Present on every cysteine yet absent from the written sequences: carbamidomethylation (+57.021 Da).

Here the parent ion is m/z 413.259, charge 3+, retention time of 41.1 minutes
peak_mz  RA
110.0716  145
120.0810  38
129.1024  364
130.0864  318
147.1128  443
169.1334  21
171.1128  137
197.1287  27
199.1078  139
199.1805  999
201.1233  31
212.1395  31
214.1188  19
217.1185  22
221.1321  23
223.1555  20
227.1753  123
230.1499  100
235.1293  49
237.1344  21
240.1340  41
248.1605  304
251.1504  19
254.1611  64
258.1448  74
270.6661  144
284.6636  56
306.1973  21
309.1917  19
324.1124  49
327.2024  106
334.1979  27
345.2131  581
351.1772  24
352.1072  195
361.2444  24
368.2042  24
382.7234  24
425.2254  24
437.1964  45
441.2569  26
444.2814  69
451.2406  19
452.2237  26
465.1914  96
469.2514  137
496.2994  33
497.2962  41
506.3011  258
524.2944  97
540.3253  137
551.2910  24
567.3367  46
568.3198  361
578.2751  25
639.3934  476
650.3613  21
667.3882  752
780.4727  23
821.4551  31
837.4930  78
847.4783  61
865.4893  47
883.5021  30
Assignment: LIPRNTVVPTK [firm, 99%]
Chemical formula: C56H100N16O15
Calculated mass: 1236.7554 Da
Intensity explained: 69%
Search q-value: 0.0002
Source protein: Endoplasmic reticulum chaperone BiP (Hspa5, P20029)
Protein positions: 437-447
Species: Mus musculus
Observed mass: 1236.755 Da
Interpreted peaks: a(2) at 199.1805, int(PRNTVV) at 667.3882, y(3) at 345.2131, y(1) at 147.1128, y(1)-H2O at 129.1024, int(PRNTV) at 568.3198, y(1)-NH3 at 130.0864, y(2) at 248.1605, y(9)++ at 506.3011, int(PT) at 199.1078, int(PT-CO) at 171.1128, int(PRNT) at 469.2514, b(2) at 227.1753, y(3)-H2O at 327.2024, y(2)-H2O at 230.1499, y(4) at 444.2814, int(PR) at 254.1611, y(9)-H2O++ at 497.2962, int(TV) at 201.1233, int(VP) at 197.1287, int(PRN) at 368.2042, int(VP-CO) at 169.1334

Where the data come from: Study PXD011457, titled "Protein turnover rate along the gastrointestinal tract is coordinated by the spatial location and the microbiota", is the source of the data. The origin of the sample is Mus musculus. Experimental condition: fraction: SAX fraction pH 11. The proteins underwent trypsin digestion. Fragmentation | HCD.